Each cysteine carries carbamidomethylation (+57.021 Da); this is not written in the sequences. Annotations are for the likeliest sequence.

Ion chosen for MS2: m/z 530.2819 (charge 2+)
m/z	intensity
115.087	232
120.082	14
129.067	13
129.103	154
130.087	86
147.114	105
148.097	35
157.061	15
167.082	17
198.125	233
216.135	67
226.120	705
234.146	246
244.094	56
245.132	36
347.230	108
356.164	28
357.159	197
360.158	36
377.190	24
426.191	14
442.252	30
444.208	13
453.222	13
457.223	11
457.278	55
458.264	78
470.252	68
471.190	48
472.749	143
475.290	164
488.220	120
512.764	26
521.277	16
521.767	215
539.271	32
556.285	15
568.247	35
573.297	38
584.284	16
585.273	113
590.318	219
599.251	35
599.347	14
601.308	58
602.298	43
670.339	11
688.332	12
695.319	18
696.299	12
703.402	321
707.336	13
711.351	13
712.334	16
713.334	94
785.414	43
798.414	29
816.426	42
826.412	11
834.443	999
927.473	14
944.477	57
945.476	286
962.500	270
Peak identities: 147.114 (y(1) +K) | 234.146 (y(2) +S) | 347.230 (y(3) +L) | 475.290 (y(4) +Q) | 590.318 (y(5) +D) | 703.402 (y(6) +L) | 834.443 (y(7) +M) | 962.500 (y(8) +Q) | 226.120 (b(2) +PQ) | 357.159 (b(3) +M) | 585.273 (b(5) +LD) | 713.334 (b(6) +Q) | 826.412 (b(7) +L) | 129.103 (y(1)-H2O) | 130.087 (y(1)-NH3) | 216.135 (y(2)-H2O) | 457.278 (y(4)-H2O) | 458.264 (y(4)-NH3) | 816.426 (y(7)-H2O) | 945.476 (y(8)-NH3) | 472.749 (y(8)-H2O(2+)) | 453.222 (b(4)-NH3) | 568.247 (b(5)-NH3) | 695.319 (b(6)-H2O) | 696.299 (b(6)-NH3) | 198.125 (a(2)) | 521.277 (parent-H2O(2+)) | 521.767 (parent-NH3(2+)) | 244.094 (int. DQ) | 245.132 (int. ML) | 360.158 (int. MLD) | 444.208 (int. DQLS) | 488.220 (int. QMLD)
Peptide candidates:
  PQMLDQLSK (confident)
Molecular formula: C45H78N12O15S; Calculated monoisotopic mass: 1058.5430 Da; Matched intensity: 84%; Bond coverage: 8 of 8; Protein: LIM domain-binding protein 1 (LDB1, Q86U70); Residues: 220-228; Observed mass: 1058.549 Da; Stretches of unproven order: none

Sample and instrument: organism=Homo sapiens. Fragmentation mode: HCD.